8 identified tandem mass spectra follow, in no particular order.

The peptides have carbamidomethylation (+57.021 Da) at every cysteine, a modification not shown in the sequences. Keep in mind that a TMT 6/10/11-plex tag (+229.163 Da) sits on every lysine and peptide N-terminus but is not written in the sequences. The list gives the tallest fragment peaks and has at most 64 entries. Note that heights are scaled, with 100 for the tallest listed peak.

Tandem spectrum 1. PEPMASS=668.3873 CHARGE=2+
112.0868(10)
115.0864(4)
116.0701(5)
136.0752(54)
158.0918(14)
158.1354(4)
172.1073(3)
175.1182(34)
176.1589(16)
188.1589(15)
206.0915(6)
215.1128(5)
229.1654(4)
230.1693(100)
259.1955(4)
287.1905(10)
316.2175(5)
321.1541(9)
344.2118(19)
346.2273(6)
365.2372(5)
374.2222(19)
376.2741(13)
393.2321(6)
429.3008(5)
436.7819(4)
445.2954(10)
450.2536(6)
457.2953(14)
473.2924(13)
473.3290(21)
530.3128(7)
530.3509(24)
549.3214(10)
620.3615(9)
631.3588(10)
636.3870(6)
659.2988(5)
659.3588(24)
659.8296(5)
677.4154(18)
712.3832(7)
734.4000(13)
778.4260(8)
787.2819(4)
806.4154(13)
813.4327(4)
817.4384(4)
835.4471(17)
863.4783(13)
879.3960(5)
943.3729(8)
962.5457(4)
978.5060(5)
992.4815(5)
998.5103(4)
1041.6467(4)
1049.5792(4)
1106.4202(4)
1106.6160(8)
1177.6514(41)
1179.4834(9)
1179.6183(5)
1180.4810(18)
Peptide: GSVGEFGPK, almost certain
Formula: C55[13C]8H100N12[15N]2O17
Mass error: +0.0 ppm
Neutral mass: 1334.760 Da
Identified fragments:
cleaved tag: 230.1693
a(1): 259.1955
b(1): 287.1905
a(2): 346.2273
b(2): 374.2222
y(1): 376.2741
a(3): 445.2954
b(3): 473.2924
y(2): 473.3290
b(4): 530.3128
y(3): 530.3509
a(5): 631.3588
b(5): 659.3588
y(4): 677.4154
a(6): 778.4260
b(6): 806.4154
y(6): 863.4783
y(7): 962.5457
y(8): 1049.5792

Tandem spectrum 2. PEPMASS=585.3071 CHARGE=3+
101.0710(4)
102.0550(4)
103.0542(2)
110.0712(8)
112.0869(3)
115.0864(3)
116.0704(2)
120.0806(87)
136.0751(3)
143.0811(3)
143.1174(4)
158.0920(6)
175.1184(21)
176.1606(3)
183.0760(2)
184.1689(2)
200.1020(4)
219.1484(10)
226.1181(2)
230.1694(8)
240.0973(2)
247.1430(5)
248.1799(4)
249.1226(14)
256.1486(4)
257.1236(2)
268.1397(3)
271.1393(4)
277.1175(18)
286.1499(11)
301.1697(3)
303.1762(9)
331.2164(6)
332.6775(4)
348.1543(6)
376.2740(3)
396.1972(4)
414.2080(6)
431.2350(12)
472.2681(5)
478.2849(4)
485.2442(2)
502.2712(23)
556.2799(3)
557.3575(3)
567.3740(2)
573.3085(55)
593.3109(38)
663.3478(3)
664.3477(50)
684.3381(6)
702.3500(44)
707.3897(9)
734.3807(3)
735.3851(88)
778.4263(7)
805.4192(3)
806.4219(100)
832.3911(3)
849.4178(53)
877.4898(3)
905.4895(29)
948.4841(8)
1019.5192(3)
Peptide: TFDAAAVFEAAQQR, almost certain
Formula: C75[13C]4H121N20[15N]O24
Mass error: -0.2 ppm
Neutral mass: 1752.899 Da
Identified fragments:
imm. Q: 101.0710
imm. E: 102.0550
imm. R-NH3: 112.0869
AA-CO internal: 115.0864
imm. F: 120.0806
AA internal: 143.0811
y(1)-NH3: 158.0920
y(1): 175.1184
AQ internal: 200.1020
VF-CO internal: 219.1484
cleaved tag: 230.1694
VF internal: 247.1430
FE-CO internal: 249.1226
QQ internal: 257.1236
AAQ internal: 271.1393
FE internal: 277.1175
y(2)-NH3: 286.1499
y(2): 303.1762
b(1): 331.2164
FEA internal: 348.1543
y(3)-NH3: 414.2080
y(3): 431.2350
b(2): 478.2849
y(4)-NH3: 485.2442
y(4): 502.2712
y(5)-NH3: 556.2799
y(5): 573.3085
b(3): 593.3109
b(4): 664.3477
y(6)-H2O: 684.3381
y(6): 702.3500
a(5): 707.3897
b(5): 735.3851
a(6): 778.4263
b(6): 806.4219
y(7)-NH3: 832.3911
y(7): 849.4178
a(7): 877.4898
b(7): 905.4895
y(8): 948.4841
y(9): 1019.5192

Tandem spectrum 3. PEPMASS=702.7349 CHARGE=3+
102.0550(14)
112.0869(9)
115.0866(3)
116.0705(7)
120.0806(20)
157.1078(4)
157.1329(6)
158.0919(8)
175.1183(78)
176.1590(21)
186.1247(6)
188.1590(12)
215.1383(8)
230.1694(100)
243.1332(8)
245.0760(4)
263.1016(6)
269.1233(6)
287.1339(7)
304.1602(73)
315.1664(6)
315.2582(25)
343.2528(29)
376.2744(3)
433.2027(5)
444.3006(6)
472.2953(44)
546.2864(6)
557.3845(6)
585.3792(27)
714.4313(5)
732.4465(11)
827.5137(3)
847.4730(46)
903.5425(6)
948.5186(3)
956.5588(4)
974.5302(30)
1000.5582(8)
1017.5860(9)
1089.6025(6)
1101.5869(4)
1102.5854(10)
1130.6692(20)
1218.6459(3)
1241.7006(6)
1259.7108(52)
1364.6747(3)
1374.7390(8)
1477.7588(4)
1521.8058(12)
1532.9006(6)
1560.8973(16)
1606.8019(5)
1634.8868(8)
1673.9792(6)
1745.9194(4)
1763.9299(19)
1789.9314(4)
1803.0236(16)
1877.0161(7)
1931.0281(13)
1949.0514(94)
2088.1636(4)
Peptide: IEIFDELNKLEER, almost certain
Formula: C89[13C]8H158N20[15N]2O29
Mass error: +2.6 ppm
Neutral mass: 2105.183 Da
Identified fragments:
imm. E: 102.0550
imm. R-NH3: 112.0869
imm. F: 120.0806
y(1)-H2O: 157.1078
y(1)-NH3: 158.0919
y(1): 175.1183
EI-CO internal: 215.1383
cleaved tag: 230.1694
EI internal: 243.1332
DE internal: 245.0760
FD internal: 263.1016
y(2)-NH3: 287.1339
y(2): 304.1602
a(1): 315.2582
b(1): 343.2528
y(3): 433.2027
a(2): 444.3006
b(2): 472.2953
y(4): 546.2864
a(3): 557.3845
b(3): 585.3792
b(4)-H2O: 714.4313
b(4): 732.4465
b(5): 847.4730
y(5): 903.5425
y(6)-NH3: 1000.5582
y(6): 1017.5860
b(7): 1089.6025
y(7): 1130.6692
y(8)-H2O: 1241.7006
y(8): 1259.7108
y(9): 1374.7390
y(10): 1521.8058
a(9): 1532.9006
b(9): 1560.8973
y(11): 1634.8868
b(10): 1673.9792
y(12)-H2O: 1745.9194
y(12): 1763.9299
b(11): 1803.0236

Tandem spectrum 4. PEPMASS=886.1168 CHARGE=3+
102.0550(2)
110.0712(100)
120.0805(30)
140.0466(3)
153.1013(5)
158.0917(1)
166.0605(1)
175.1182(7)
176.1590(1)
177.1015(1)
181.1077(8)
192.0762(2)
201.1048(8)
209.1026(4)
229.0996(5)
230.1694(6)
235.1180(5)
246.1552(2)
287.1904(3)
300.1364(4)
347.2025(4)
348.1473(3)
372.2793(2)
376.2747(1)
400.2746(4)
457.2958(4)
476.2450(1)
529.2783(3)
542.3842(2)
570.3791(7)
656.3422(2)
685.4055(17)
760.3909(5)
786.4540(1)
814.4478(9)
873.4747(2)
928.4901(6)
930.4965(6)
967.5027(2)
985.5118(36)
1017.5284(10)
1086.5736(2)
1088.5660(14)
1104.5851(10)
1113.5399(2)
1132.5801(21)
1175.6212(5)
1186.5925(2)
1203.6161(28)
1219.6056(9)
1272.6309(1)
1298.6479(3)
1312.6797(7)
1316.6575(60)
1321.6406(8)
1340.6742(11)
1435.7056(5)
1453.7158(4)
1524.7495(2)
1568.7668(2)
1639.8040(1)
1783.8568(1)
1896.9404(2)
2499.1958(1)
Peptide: GLGLDENGFAHPMASGLVGQETAR, almost certain
Formula: C111[13C]4H183N32[15N]O37S
Mass error: +0.3 ppm
Neutral mass: 2655.329 Da
Identified fragments:
imm. E: 102.0550
imm. H: 110.0712
imm. F: 120.0805
y(1)-NH3: 158.0917
y(1): 175.1182
AH-CO internal: 181.1077
PM-CO internal: 201.1048
AH internal: 209.1026
PM internal: 229.0996
cleaved tag: 230.1694
HP internal: 235.1180
y(2): 246.1552
b(1): 287.1904
PMA internal: 300.1364
y(3): 347.2025
a(2): 372.2793
b(2): 400.2746
b(3): 457.2958
y(4): 476.2450
a(4): 542.3842
b(4): 570.3791
b(5): 685.4055
y(7): 760.3909
a(6): 786.4540
b(6): 814.4478
y(8): 873.4747
b(7): 928.4901
y(9): 930.4965
b(8)-H2O: 967.5027
b(8): 985.5118
y(10): 1017.5284
y(11): 1088.5660
a(9): 1104.5851
b(9): 1132.5801
a(10): 1175.6212
b(10)-NH3: 1186.5925
b(10): 1203.6161
y(12): 1219.6056
y(13)-H2O: 1298.6479
a(11): 1312.6797
y(13): 1316.6575
b(11): 1340.6742
y(14)-H2O: 1435.7056
y(14): 1453.7158
y(15): 1524.7495
b(13): 1568.7668
b(14): 1639.8040
b(16): 1783.8568
b(17): 1896.9404

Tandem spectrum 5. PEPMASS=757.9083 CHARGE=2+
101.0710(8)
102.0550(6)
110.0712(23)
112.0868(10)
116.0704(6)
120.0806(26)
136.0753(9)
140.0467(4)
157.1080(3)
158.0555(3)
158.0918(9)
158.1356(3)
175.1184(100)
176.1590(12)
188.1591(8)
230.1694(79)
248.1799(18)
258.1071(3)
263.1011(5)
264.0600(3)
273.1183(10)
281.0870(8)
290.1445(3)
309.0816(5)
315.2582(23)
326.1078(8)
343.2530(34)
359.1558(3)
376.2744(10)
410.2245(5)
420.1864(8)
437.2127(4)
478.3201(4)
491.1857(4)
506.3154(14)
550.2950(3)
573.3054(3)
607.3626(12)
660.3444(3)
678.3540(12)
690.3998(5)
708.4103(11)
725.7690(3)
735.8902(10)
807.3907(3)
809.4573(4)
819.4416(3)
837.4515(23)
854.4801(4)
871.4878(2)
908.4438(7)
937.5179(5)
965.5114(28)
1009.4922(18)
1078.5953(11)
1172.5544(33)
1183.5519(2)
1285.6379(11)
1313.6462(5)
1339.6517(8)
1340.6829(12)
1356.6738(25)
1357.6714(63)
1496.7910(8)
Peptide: LYTTEQLFDR, almost certain
Formula: C66[13C]4H108N15[15N]O21
Mass error: +2.7 ppm
Neutral mass: 1513.802 Da
Identified fragments:
imm. Q: 101.0710
imm. E: 102.0550
imm. R-NH3: 112.0868
imm. F: 120.0806
imm. Y: 136.0753
y(1)-H2O: 157.1080
y(1)-NH3: 158.0918
y(1): 175.1184
cleaved tag: 230.1694
EQ internal: 258.1071
FD internal: 263.1011
y(2)-NH3: 273.1183
y(2): 290.1445
a(1): 315.2582
b(1): 343.2530
TEQ internal: 359.1558
y(3)-NH3: 420.1864
y(3): 437.2127
a(2): 478.3201
b(2): 506.3154
y(4): 550.2950
b(3): 607.3626
y(5)-H2O: 660.3444
y(5): 678.3540
b(4)-H2O: 690.3998
b(4): 708.4103
y(6): 807.3907
a(5): 809.4573
b(5)-H2O: 819.4416
b(5): 837.4515
y(7): 908.4438
a(6): 937.5179
b(6): 965.5114
y(8): 1009.4922
b(7): 1078.5953
y(9): 1172.5544
b(9): 1340.6829

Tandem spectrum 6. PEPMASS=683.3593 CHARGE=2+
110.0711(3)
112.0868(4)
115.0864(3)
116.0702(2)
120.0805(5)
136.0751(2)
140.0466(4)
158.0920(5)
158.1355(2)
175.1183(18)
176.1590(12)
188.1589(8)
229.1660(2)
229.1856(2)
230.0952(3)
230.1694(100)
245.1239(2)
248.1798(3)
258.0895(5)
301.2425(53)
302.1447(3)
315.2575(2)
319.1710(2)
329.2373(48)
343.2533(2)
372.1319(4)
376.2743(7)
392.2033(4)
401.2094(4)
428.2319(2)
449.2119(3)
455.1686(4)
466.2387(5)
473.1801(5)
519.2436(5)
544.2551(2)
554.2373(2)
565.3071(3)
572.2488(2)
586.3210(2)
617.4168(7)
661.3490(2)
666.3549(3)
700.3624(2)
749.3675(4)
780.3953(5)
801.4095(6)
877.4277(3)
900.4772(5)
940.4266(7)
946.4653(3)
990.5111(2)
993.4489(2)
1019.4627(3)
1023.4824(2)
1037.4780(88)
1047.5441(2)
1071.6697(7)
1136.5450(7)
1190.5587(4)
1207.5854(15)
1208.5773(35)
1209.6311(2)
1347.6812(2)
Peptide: VPCNTVFGSR, almost certain
Formula: C56[13C]4H97N16[15N]O17S
Mass error: -2.4 ppm
Neutral mass: 1364.704 Da
Identified fragments:
imm. R-NH3: 112.0868
imm. F: 120.0805
y(1)-NH3: 158.0920
y(1): 175.1183
PC-CO internal: 230.0952
cleaved tag: 230.1694
y(2)-NH3: 245.1239
PC internal: 258.0895
a(1): 301.2425
y(3)-NH3: 302.1447
y(3): 319.1710
b(1): 329.2373
PCN internal: 372.1319
y(4)-NH3: 449.2119
y(4): 466.2387
PCNT internal: 473.1801
y(9) 2+: 519.2436
y(5): 565.3071
PCNTV internal: 572.2488
b(3): 586.3210
y(6): 666.3549
b(4): 700.3624
y(7): 780.3953
b(5): 801.4095
b(6): 900.4772
y(8): 940.4266
y(9)-H2O: 1019.4627
y(9): 1037.4780
b(7): 1047.5441

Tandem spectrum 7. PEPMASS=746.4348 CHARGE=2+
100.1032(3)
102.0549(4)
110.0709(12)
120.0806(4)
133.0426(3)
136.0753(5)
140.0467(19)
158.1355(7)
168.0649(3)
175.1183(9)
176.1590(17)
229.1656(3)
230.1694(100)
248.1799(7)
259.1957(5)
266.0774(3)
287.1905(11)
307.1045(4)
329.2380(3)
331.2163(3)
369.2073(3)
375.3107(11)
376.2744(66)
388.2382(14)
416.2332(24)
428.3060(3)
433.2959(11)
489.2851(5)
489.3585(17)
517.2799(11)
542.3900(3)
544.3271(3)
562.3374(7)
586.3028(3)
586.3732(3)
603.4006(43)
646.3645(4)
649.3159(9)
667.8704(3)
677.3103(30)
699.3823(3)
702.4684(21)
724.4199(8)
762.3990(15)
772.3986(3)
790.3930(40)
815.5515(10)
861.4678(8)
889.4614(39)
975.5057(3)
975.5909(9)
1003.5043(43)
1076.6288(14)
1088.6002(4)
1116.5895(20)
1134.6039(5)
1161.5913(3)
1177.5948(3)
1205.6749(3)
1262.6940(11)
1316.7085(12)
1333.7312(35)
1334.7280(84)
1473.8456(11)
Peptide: GETCLVNIK, almost certain
Formula: C59[13C]8H116N14[15N]2O19S
Mass error: +1.2 ppm
Neutral mass: 1490.855 Da
Identified fragments:
imm. E: 102.0549
imm. C(cam): 133.0426
cleaved tag: 230.1694
a(1): 259.1957
b(1): 287.1905
y(1): 376.2744
a(2): 388.2382
b(2): 416.2332
a(3): 489.2851
y(2): 489.3585
b(3): 517.2799
y(3)-NH3: 586.3732
y(3): 603.4006
a(4): 649.3159
b(4): 677.3103
y(4): 702.4684
a(5): 762.3990
b(5): 790.3930
y(5): 815.5515
a(6): 861.4678
b(6): 889.4614
a(7): 975.5057
y(6): 975.5909
b(7): 1003.5043
y(7): 1076.6288
a(8): 1088.6002
b(8): 1116.5895
y(8): 1205.6749

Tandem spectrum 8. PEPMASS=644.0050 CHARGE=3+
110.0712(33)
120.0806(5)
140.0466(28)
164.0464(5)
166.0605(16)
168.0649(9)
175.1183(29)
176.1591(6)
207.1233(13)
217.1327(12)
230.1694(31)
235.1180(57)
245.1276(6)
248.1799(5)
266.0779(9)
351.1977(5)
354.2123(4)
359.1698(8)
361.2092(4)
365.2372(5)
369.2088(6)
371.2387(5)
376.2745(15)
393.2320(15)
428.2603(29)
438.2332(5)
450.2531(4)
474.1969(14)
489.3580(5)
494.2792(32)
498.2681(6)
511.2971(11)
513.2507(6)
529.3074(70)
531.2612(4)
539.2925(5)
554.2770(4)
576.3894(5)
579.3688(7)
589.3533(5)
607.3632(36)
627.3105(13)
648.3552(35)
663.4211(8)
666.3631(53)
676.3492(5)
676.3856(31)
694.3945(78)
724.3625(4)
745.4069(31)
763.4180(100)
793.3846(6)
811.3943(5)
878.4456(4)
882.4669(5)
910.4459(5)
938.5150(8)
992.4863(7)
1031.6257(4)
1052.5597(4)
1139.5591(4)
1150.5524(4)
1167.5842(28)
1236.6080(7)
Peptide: YTLSPFNDPHTGPVR, almost certain
Formula: C85[13C]4H133N22[15N]O25
Mass error: -0.8 ppm
Neutral mass: 1928.993 Da
Identified fragments:
imm. H: 110.0712
imm. F: 120.0806
y(1): 175.1183
PH-CO internal: 207.1233
PF-CO internal: 217.1327
cleaved tag: 230.1694
PH internal: 235.1180
PF internal: 245.1276
y(3)-NH3: 354.2123
PFN internal: 359.1698
a(1): 365.2372
y(3): 371.2387
b(1): 393.2320
y(4): 428.2603
PFND internal: 474.1969
b(2): 494.2792
y(5)-H2O: 511.2971
y(5): 529.3074
a(3): 579.3688
b(3)-H2O: 589.3533
b(3): 607.3632
y(6)-H2O: 648.3552
y(6): 666.3631
b(4)-H2O: 676.3856
b(4): 694.3945
y(7)-H2O: 745.4069
y(7): 763.4180
y(8): 878.4456
b(6): 938.5150
y(9): 992.4863
b(7): 1052.5597
y(10): 1139.5591
b(8)-NH3: 1150.5524
b(8): 1167.5842
y(11): 1236.6080

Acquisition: Source organism: Nematostella vectensis. The proteins underwent trypsin digestion. The experiment used Q Exactive as its mass spectrometer.